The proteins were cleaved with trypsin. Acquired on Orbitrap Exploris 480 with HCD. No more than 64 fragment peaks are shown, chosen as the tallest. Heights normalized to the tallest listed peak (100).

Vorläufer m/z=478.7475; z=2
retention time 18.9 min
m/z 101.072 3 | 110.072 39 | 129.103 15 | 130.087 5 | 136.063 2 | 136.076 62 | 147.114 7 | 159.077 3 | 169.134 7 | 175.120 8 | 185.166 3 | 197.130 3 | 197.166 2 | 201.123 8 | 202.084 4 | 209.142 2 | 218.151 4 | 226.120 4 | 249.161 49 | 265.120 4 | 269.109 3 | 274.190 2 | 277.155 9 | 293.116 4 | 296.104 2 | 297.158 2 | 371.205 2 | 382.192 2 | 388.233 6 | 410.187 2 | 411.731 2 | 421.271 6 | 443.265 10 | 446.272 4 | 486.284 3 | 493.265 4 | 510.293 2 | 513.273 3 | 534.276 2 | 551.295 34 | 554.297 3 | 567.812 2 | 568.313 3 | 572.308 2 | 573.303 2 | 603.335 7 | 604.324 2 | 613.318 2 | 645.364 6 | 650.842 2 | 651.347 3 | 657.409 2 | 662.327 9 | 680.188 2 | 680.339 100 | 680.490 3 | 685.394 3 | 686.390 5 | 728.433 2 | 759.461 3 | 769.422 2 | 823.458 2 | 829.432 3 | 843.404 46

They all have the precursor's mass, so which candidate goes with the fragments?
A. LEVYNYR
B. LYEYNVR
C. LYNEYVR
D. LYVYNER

Option B.

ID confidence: 99%
Ions assigned: 136.076 immonium Y, 175.120 y1, 249.161 a2, 265.120 int(YE-CO), 274.190 y2, 277.155 b2, 293.116 int(YE), 371.205 y3-NH3, 388.233 y3, 551.295 y4, 662.327 y5-H2O, 680.339 y5, 843.404 y6